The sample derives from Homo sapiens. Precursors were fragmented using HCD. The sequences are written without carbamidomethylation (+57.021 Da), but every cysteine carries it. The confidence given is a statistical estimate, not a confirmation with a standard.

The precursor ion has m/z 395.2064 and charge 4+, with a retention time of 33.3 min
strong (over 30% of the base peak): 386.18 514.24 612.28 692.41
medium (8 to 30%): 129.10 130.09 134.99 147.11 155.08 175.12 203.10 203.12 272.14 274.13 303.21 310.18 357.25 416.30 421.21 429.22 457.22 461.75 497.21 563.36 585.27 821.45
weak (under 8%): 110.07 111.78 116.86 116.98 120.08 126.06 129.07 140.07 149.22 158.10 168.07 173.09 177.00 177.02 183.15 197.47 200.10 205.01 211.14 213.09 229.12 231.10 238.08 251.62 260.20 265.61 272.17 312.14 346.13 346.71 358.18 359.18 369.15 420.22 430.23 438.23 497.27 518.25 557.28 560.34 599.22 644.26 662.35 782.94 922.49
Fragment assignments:
* 386.18 = b3
* 514.24 = b5
* 692.41 = y5
* 563.36 = y4
* 821.45 = y6
* 175.12 = y1
* 461.75 = y7^2+
* 585.27 = b6
* 272.14 = b2
* 303.21 = y2
* 416.30 = y3
* 497.21 = b5-17
* 203.10 = int(TE-28)
* 457.22 = b4
* 429.22 = a4
* 155.08 = int(AT-18)
* 231.10 = int(TE)
* 557.28 = a6
* 358.18 = a3
* 497.27 = y8^2+
* 346.71 = y5^2+
* 173.09 = int(AT)
* 369.15 = b3-17
* 120.08 = imm(F)
* 200.10 = int(AGA)
* 213.09 = int(TE-18)
* 129.07 = int(AG)
Putative peptide: RDNAGAATEEFIKR, 99%
Monoisotopic mass: 1576.7958 Da; Mass error: +0.5 ppm; Matched intensity: 57%; Cleavages seen: 12 of 13; Protein match: Fructose-bisphosphate aldolase C (ALDOC, P09972); Protein's organism: Homo sapiens; Measured neutral mass: 1576.796 Da; Order not shown by the fragments: R1-D2